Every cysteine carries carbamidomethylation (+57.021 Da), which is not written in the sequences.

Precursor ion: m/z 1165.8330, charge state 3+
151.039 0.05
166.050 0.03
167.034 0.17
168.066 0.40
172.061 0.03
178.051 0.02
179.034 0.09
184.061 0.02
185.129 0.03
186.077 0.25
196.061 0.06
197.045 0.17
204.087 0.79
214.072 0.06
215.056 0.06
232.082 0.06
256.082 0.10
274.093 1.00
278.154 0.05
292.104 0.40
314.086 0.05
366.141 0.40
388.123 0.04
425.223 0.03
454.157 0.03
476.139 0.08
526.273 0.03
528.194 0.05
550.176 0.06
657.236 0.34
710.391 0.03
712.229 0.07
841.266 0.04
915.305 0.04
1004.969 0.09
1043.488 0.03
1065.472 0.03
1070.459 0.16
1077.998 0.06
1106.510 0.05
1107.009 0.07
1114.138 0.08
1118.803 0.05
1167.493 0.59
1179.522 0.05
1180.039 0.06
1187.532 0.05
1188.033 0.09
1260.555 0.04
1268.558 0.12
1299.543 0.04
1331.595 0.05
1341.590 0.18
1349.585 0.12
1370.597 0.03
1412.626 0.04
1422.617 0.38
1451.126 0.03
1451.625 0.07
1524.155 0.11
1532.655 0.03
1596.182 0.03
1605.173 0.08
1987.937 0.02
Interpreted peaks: none made
Likeliest peptide: none found
Observed mass: 3494.477 Da

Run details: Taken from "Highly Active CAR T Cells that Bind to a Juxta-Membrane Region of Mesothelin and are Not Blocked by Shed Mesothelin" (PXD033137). The origin of the sample is Homo sapiens. Shed MSLN isolated from ascites on an SS1P immunotoxin anti-MSLN affinity column (NHS-Sepharose), eluted at pH 3.0, fractionated, trypsin digested; LC-MS/MS on Orbitrap Fusion. Recorded for this sample: extract: anti-MSLN affinity-purified shed MSLN, trypsin digest; fraction: pooled fractions. Peptides were produced with trypsin as the protease. Spectra were acquired on Orbitrap Fusion.